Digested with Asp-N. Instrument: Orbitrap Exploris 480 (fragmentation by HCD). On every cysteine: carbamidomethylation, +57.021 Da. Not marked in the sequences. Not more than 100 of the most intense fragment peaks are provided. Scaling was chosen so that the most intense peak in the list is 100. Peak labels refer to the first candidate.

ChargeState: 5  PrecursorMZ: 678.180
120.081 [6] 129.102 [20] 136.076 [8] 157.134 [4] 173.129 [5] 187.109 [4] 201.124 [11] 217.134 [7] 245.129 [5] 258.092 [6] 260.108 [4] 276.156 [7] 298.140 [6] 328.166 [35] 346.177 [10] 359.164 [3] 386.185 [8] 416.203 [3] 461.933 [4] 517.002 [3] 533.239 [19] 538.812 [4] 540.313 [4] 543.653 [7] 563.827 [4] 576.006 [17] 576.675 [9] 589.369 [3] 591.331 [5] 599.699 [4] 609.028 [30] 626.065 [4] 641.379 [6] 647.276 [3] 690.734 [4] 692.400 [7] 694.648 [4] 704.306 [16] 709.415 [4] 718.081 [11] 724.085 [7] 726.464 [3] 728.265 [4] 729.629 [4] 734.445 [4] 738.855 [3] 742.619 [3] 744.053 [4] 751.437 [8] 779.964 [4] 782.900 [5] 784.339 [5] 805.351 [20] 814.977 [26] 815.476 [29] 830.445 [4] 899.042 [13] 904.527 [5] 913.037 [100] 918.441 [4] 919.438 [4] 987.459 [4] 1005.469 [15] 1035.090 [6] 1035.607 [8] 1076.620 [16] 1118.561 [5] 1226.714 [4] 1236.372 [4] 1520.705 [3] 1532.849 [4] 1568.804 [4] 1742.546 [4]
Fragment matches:
* 120.081 = imm. F
* 173.129 = TV-CO internal
* 201.124 = TV internal
* 217.134 = PF-CO internal
* 245.129 = PF internal
* 258.092 = PC internal
* 276.156 = y2
* 328.166 = PFT-H2O internal
* 346.177 = PFT internal
* 386.185 = PCK internal
* 533.239 = y4
* 543.653 = b15^3
* 576.006 = b16^3
* 609.028 = b17^3
* 641.379 = b18^3
* 647.276 = y5
* 704.306 = y6
* 724.085 = b20^3
* 805.351 = y7
* 814.977 = b15^2
* 815.476 = b7
* 904.527 = b17-NH3^2
* 913.037 = b17^2
* 918.441 = y8
* 919.438 = y8 iso1
* 987.459 = y9-H2O
* 1005.469 = y9
* 1035.090 = b19^2
* 1076.620 = b20-H2O^2
* 1118.561 = y10
Top hit: DSSKRKLTLTRLASAPVPFTVLSLTGNPCKE
Probability: 90%
PTMs: only the fixed ones
Molecular formula: C148H252N42O46S
Share of listed intensity explained: 67%
Stretches of unproven order: D1-L7, T8-A15, P28-C29, K30-E31